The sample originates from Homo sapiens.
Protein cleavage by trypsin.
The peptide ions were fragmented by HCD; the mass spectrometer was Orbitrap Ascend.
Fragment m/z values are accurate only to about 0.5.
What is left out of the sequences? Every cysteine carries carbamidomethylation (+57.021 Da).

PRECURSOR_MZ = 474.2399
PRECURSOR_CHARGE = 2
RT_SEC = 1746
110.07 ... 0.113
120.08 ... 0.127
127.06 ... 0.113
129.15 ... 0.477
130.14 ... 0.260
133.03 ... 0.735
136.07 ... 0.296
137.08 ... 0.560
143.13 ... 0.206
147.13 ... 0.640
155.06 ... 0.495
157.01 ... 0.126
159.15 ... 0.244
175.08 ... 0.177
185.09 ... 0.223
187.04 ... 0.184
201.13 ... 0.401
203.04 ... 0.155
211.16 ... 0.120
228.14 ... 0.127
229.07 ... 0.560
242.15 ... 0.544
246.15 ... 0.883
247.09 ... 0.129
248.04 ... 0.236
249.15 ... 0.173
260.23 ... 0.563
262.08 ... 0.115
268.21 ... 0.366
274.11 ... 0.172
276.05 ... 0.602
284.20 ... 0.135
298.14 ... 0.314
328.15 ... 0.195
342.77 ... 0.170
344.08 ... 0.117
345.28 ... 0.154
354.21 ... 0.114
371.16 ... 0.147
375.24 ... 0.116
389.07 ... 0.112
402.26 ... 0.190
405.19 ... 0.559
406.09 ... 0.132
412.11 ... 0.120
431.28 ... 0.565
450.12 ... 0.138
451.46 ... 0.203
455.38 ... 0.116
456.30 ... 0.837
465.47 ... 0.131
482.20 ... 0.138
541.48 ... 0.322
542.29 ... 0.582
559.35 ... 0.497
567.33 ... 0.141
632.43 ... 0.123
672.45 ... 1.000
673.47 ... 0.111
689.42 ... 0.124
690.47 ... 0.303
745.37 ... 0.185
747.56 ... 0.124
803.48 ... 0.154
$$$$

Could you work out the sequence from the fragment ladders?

The precursor ion (m/z 474.2399, charge 2+) has a neutral mass of 946.465 Da.

y series (read from the C-terminus; start 19.018, water plus a proton):
y 155.06: +136.04 = an open gap
y 268.21: +113.15 = L/I
y 431.28: +163.07 = Y
y 559.35: +128.07 = K/Q
y 672.45: +113.10 = L/I
The whole peptide (MH+) lies 275.02 above the last y ion, matching a mass that would fit C(+57.02) + D, or F + K/Q, or K/Q + M(+15.99)

b series, N-terminal residue first, counted from a proton (1.007):
b2 276.05: +275.04 = a mass that would fit C(+57.02) + D, or F + K/Q, or K/Q + M(+15.99)
b3 389.07: +113.02 = L/I

Putting the steps together: [gap 275.04]L(K/Q)YL[gap 136.04]. This is not a full sequence. L = Leu or Ile.

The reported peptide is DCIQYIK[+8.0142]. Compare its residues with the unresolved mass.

- DC[+57.0215]: calculated 275.058, observed 275.04
- K[+8.0142]: calculated 136.109, observed 136.04
Total: 946.467 Da calculated, 946.465 Da from the precursor.

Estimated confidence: confident, 99%
Annotated peaks:
y1	155.06
y2	268.21
y3	431.28
y4	559.35
y5	672.45
b2	276.05
b3	389.07
y1-H2O	137.08
b3-H2O	371.16
a2	248.04
prec-H2O++	465.47
Y immonium	136.07
y5 iso1	673.47